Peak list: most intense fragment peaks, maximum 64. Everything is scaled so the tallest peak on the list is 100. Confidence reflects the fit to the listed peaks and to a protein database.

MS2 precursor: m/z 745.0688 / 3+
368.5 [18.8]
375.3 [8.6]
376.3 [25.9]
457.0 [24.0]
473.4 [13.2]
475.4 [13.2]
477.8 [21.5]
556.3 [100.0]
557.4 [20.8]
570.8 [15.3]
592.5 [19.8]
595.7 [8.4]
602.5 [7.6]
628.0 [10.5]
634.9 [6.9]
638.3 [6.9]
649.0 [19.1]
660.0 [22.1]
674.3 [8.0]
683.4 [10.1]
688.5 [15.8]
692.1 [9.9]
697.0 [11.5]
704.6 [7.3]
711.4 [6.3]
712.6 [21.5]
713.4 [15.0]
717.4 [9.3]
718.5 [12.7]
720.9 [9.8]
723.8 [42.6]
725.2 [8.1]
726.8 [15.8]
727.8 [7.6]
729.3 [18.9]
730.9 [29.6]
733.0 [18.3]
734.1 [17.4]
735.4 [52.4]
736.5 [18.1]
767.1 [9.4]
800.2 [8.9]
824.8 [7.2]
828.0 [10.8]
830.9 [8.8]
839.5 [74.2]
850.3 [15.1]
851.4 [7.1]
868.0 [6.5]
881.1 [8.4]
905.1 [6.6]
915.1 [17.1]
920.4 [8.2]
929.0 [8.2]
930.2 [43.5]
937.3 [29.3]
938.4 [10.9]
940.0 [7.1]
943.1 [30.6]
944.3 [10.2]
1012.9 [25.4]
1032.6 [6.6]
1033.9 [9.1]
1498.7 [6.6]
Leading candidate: [TMT6plex]-NLVPM[Oxidation]DPNGLSDPYVK[TMT6plex]
Assignment confidence: firm
Molecular formula: C94[13C]8H163N21[15N]2O30S
Calculated monoisotopic mass: 2232.1866 Da
Order not shown by the fragments: N1-L2, P4-M5, P7-G9
Assignments:
y1: 376.3
b2: 457.0
y2: 475.4
b3: 556.3
b3 13C: 557.4
b9++: 592.5
y9-H2O++: 602.5
y3: 638.3
b10++: 649.0
y10++: 660.0
b11-H2O++: 683.4
y11++ or y4-H2O: 717.4
y4: 735.4
y4 13C: 736.5
b5: 800.2
y13++: 839.5
y5: 850.3
y5 13C: 851.4
y6-NH3 or b15-H2O++: 920.4
y6: 937.3
y6 13C: 938.4
y7-H2O: 1032.6
b12: 1498.7

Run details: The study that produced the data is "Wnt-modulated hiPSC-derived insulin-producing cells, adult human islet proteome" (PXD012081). The sample is from Homo sapiens. Conditions of this sample: run type: fraction series; material: hiPSC-derived pancreatic endocrine cells and adult pancreatic islets (mixed in TMT pool); extract: basic pH reversed-phase peptide fraction. Proteolysis: trypsin. Instrument and fragmentation method: Orbitrap Fusion, CID. The fragment scans are low resolution (about ±0.5 m/z).